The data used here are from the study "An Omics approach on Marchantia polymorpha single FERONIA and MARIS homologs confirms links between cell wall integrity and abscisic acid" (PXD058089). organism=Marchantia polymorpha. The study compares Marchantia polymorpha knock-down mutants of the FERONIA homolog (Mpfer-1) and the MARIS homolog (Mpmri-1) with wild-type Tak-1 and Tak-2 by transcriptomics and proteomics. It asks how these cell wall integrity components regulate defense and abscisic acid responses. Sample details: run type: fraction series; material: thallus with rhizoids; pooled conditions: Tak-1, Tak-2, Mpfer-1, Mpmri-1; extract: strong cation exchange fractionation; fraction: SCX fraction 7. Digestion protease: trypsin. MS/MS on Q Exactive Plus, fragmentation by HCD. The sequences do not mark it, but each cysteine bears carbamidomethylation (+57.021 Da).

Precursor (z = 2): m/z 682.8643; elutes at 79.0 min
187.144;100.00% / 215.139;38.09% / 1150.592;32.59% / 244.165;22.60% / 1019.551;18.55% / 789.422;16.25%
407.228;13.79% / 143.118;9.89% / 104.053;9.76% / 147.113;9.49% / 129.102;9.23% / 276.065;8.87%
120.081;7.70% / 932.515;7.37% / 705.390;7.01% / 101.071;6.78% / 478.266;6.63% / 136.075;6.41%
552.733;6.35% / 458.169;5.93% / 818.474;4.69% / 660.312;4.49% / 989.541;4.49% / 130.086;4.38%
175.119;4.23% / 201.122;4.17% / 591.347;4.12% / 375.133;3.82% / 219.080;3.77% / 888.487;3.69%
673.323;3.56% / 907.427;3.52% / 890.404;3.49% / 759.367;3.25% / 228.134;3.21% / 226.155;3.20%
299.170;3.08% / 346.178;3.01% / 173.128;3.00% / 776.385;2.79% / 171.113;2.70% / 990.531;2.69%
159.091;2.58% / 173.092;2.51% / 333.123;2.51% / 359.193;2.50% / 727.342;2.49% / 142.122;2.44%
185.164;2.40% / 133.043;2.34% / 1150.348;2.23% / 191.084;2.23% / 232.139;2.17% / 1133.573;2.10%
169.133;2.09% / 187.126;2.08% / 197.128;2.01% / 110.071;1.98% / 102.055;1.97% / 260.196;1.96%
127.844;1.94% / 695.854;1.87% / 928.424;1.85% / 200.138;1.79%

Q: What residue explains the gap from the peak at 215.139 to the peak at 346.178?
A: Taking the difference yields 131.039, in agreement with methionine (M), residue mass 131.040.

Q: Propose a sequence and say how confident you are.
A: TIMSNLNLAYPK, 0.99

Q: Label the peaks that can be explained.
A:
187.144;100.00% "a2" / 215.139;38.09% "b2" / 1150.592;32.59% "y10" / 244.165;22.60% "y2" / 1019.551;18.55% "y9" / 789.422;16.25% "?"
407.228;13.79% "y3" / 143.118;9.89% "?" / 104.053;9.76% "imm(M)" / 147.113;9.49% "y1" / 129.102;9.23% "y1-H2O" / 276.065;8.87% "?"
120.081;7.70% "?" / 932.515;7.37% "y8" / 705.390;7.01% "y6" / 101.071;6.78% "?" / 478.266;6.63% "y4" / 136.075;6.41% "imm(Y)"
552.733;6.35% "?" / 458.169;5.93% "?" / 818.474;4.69% "y7" / 660.312;4.49% "?" / 989.541;4.49% "?" / 130.086;4.38% "y1-NH3"
175.119;4.23% "?" / 201.122;4.17% "?" / 591.347;4.12% "y5" / 375.133;3.82% "?" / 219.080;3.77% "internal MS" / 888.487;3.69% "?"
673.323;3.56% "?" / 907.427;3.52% "?" / 890.404;3.49% "?" / 759.367;3.25% "?" / 228.134;3.21% "internal NL" / 226.155;3.20% "y2-H2O"
299.170;3.08% "internal NLA" / 346.178;3.01% "b3" / 173.128;3.00% "?" / 776.385;2.79% "?" / 171.113;2.70% "?" / 990.531;2.69% "?"
159.091;2.58% "?" / 173.092;2.51% "?" / 333.123;2.51% "internal MSN" / 359.193;2.50% "?" / 727.342;2.49% "?" / 142.122;2.44% "?"
185.164;2.40% "?" / 133.043;2.34% "?" / 1150.348;2.23% "?" / 191.084;2.23% "internal MS-CO" / 232.139;2.17% "?" / 1133.573;2.10% "y10-NH3"
169.133;2.09% "?" / 187.126;2.08% "?" / 197.128;2.01% "b2-H2O" / 110.071;1.98% "?" / 102.055;1.97% "?" / 260.196;1.96% "?"
127.844;1.94% "?" / 695.854;1.87% "?" / 928.424;1.85% "?" / 200.138;1.79% "internal NL-CO"

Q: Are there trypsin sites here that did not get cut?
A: None present.